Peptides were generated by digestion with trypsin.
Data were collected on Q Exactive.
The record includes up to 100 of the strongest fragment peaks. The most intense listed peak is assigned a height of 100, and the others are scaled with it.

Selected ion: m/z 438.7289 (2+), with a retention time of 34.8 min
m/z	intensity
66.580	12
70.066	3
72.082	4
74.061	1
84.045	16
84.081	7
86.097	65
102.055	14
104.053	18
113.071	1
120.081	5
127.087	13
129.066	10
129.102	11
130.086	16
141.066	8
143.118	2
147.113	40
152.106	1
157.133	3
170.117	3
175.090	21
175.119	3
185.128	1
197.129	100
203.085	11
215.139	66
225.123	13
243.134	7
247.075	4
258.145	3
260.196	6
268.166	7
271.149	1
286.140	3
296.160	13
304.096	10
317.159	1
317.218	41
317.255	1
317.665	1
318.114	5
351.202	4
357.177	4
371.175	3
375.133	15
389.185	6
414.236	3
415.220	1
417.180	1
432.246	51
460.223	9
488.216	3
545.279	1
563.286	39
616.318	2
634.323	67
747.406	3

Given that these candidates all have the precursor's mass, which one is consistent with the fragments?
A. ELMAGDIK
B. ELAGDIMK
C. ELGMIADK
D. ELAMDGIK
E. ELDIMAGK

Chosen: D (ELAMDGIK). A count of matched b and y ions gives 7 for A, 6 for B, 5 for C, 9 for D and 5 for E.

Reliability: 99%
Peak identities:
- 147.113: y1
- 260.196: y2
- 317.218: y3
- 432.246: y4
- 563.286: y5
- 634.323: y6
- 317.665: y6++
- 747.406: y7
- 243.134: b2
- 129.102: y1-H2O
- 130.086: y1-NH3
- 414.236: y4-H2O
- 415.220: y4-NH3
- 545.279: y5-H2O
- 616.318: y6-H2O
- 225.123: b2-H2O
- 296.160: b3-H2O
- 102.055: a1
- 215.139: a2
- 157.133: int(LA-CO)
- 175.090: int(AM-CO)
- 185.128: int(LA)
- 203.085: int(AM)
- 247.075: int(MD)
- 286.140: int(DGI)
- 304.096: int(MDG)
- 318.114: int(AMD)
- 375.133: int(AMDG)
- 417.180: int(MDGI)
- 84.045: Imm-E-H2O
- 84.081: Imm-K-NH3
- 86.097: Imm-L/I
- 104.053: Imm-M